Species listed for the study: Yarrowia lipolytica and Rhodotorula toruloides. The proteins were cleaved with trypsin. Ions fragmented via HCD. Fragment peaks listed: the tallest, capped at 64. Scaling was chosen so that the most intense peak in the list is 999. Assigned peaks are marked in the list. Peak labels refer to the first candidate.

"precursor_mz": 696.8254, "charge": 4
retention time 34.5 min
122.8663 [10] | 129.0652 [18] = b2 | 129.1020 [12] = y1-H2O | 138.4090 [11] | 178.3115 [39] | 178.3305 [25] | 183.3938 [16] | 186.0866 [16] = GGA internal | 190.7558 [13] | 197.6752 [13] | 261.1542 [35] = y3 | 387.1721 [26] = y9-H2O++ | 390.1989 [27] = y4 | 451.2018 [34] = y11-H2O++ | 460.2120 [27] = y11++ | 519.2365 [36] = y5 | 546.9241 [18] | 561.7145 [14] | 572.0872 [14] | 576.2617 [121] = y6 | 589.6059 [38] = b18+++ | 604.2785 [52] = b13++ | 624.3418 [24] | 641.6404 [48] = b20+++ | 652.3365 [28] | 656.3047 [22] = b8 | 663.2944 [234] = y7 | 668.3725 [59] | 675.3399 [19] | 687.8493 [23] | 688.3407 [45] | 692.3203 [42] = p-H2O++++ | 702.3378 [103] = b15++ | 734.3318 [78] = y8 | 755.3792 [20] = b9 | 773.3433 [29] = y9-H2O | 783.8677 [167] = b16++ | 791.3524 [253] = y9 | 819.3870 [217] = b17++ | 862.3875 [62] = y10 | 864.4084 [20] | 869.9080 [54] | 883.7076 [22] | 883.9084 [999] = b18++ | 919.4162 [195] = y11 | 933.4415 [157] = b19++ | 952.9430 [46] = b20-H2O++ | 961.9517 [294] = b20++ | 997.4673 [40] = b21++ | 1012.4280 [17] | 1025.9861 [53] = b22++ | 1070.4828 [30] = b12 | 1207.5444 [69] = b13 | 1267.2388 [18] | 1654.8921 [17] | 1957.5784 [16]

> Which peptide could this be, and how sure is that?
AGRGEGGAVGEEHPVYAEVGAGASGEEGGK
Chance of being right: 0.99

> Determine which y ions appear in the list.
y3, y4, y5, y6, y7, y8, y9, y10 and y11.

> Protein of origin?
RNA helicase (FGENESH: predicted gene_2.18, A0A0K3C806, Rhodotorula toruloides), residues 643 to 672.